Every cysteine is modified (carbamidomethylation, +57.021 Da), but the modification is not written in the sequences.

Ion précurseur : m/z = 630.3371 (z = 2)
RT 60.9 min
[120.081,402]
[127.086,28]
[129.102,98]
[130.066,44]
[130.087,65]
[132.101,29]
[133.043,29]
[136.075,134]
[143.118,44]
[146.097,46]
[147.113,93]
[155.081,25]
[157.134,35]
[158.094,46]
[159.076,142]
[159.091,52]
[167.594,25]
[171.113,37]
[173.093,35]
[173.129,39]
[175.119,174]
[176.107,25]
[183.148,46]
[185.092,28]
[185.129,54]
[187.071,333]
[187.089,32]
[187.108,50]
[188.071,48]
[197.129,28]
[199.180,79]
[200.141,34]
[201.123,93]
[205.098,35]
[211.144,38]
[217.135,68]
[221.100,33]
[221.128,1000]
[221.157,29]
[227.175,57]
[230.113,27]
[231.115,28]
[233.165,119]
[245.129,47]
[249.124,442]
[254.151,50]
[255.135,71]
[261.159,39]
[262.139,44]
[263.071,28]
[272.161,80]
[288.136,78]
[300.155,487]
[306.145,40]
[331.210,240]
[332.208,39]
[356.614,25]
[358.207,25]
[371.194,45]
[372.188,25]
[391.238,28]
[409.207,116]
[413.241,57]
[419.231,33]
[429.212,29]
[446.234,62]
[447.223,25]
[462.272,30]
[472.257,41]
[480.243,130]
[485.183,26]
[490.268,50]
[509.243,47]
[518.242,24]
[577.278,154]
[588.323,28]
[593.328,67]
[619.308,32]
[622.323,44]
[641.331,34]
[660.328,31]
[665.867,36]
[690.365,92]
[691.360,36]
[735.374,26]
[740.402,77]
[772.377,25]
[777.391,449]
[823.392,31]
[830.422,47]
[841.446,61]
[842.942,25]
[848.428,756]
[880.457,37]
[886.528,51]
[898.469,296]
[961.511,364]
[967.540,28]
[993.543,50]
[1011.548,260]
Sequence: TFIGTFLAFDK
Chance of being right: 99%
Chemical formula: C62H90N12O16
Monoisotopic mass: 1258.6598 Da
Mass error: -0.1 ppm
Explained intensity: 37%
Observed mass: 1258.660 Da
Matched peaks:
- F immonium, 120.081
- y1-H2O, 129.102
- y1-NH3, 130.087
- y1, 147.113
- a2, 221.128
- b2-H2O, 231.115
- b2, 249.124
- internal IGT-H2O, 254.151
- y2, 262.139
- internal IGT, 272.161
- internal GTF-H2O, 288.136
- internal GTF, 306.145
- y3, 409.207
- b4, 419.231
- internal LAFD, 447.223
- y4, 480.243
- y5, 593.328
- y6, 740.402
- y7, 841.446
- y8-H2O, 880.457
- y8, 898.469
- y9-H2O, 993.543
- y9, 1011.548

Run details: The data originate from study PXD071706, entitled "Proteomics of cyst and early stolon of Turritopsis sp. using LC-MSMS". Cysts and early stolons lysed, reduced/alkylated, proteolytically digested and cleaned up; label-free LC-MS/MS on an Orbitrap instrument; data processed in Proteome Discoverer. The sample: organism: Turritopsis sp; material: cyst; treatment: mechanical injury. Digestion protease: trypsin. Instrument and fragmentation method: LTQ Orbitrap, HCD.